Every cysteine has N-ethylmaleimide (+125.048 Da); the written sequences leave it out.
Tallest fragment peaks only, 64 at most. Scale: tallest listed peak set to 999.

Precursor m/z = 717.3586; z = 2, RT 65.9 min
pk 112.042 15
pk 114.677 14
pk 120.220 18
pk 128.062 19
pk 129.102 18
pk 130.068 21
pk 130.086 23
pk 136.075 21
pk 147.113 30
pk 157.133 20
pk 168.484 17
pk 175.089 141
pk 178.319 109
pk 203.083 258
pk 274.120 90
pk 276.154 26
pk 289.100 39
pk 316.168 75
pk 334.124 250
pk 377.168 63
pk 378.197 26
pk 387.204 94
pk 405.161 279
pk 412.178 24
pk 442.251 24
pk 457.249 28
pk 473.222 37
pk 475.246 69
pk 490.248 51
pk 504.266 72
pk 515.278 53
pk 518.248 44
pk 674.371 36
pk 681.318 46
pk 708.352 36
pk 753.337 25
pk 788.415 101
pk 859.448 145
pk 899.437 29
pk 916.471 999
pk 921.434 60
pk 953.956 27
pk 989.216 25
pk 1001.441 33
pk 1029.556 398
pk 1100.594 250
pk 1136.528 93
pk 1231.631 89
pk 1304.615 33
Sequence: MAMAIGANGIDLEK
Confidence in the match: 99%
Other contenders: nothing close
Formula: C60H104N16O20S2 | Calculated monoisotopic mass: 1432.7054 Da | Error: -1.9 ppm | Bond coverage: 10 of 13 | Observed mass: 1432.703 Da
Peaks accounted for:
y(1)-H2O 129.102
y(1)-NH3 130.086
y(1) 147.113
a(2) 175.089
b(2) 203.083
int AMA 274.120
y(2) 276.154
int MAI 316.168
b(3) 334.124
a(4) 377.168
int AMAI 387.204
b(4) 405.161
a(5) 490.248
y(4) 504.266
y(10)^2 515.278
b(5) 518.248
y(6) 674.371
parent-H2O^2 708.352
y(7) 788.415
y(8) 859.448
y(9)-NH3 899.437
y(9) 916.471
y(10) 1029.556
y(11) 1100.594
y(12) 1231.631

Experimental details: The study covers Yarrowia lipolytica and Rhodotorula toruloides. Recorded for this sample: strain: IFO0880; material: cells; method: label-free data-dependent acquisition, Orbitrap Fusion Lumos. Protease: trypsin. Fragmentation used: HCD.